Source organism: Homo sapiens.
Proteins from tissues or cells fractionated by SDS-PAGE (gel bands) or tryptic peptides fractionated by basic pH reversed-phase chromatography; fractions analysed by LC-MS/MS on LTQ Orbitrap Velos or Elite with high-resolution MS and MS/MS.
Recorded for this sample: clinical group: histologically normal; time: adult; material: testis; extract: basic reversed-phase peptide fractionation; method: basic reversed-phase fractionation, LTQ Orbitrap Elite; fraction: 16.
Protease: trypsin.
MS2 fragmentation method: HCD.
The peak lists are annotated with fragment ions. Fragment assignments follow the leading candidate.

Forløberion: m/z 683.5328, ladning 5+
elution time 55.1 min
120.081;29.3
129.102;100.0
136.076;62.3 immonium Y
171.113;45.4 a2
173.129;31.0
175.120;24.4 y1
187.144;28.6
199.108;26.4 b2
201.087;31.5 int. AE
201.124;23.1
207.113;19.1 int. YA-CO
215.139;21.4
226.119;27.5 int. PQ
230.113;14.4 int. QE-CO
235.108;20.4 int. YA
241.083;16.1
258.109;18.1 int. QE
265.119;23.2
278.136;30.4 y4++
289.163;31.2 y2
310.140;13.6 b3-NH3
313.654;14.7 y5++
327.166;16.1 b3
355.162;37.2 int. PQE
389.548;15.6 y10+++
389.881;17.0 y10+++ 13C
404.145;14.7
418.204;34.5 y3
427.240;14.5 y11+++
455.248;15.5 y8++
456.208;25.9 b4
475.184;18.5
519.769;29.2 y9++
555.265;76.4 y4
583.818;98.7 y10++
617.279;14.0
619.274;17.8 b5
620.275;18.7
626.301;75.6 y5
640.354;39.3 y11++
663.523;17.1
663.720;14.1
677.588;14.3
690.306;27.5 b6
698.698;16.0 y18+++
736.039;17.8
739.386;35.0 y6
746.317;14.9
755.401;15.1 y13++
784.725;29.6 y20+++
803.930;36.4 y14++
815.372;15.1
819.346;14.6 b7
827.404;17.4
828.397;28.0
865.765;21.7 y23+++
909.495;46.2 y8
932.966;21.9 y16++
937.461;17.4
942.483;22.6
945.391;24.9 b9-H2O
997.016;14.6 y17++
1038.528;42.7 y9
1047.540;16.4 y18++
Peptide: TPQEYAEGSVEETKEEPTEIKEGLIAHENR - near certain, 99%
Modifications: none
Molecular formula: C145H229N39O56
Theoretical neutral mass: 3412.6270 Da
Error: +0.2 ppm
Matched intensity: 71%
From protein: Very large A-kinase anchor protein (CRYBG3, Q68DQ2)
Precursor neutral mass: 3412.628 Da
Order not fixed by the main ion series: T1-P2, G8-V10, T18-E19, G23-L24